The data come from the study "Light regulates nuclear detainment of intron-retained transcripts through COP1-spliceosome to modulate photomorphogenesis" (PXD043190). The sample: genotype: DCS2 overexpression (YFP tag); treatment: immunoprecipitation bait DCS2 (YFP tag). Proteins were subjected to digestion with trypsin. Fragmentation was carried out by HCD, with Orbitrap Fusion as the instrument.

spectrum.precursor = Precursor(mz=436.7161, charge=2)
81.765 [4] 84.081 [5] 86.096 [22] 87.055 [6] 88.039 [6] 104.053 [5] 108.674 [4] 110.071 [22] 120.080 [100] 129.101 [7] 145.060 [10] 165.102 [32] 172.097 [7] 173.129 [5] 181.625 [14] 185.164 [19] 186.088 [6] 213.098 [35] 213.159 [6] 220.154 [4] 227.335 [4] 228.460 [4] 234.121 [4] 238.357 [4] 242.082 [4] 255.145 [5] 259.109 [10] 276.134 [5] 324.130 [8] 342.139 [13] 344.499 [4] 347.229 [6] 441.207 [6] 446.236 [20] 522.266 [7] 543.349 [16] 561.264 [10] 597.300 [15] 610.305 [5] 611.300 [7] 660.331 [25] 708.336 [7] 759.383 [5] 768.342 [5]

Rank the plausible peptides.
FQGVVEHG (95%)

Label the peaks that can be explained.
110.07 = immonium H; 120.08 = immonium F; 186.09 = int(QG); 213.10 = y_2; 259.11 = b_2-NH3; 276.13 = b_2; 324.13 = y_3-H2O; 342.14 = y_3; 441.21 = y_4; 522.27 = y_5-H2O; 597.30 = y_6; 660.33 = b_6; 708.34 = y_7-NH3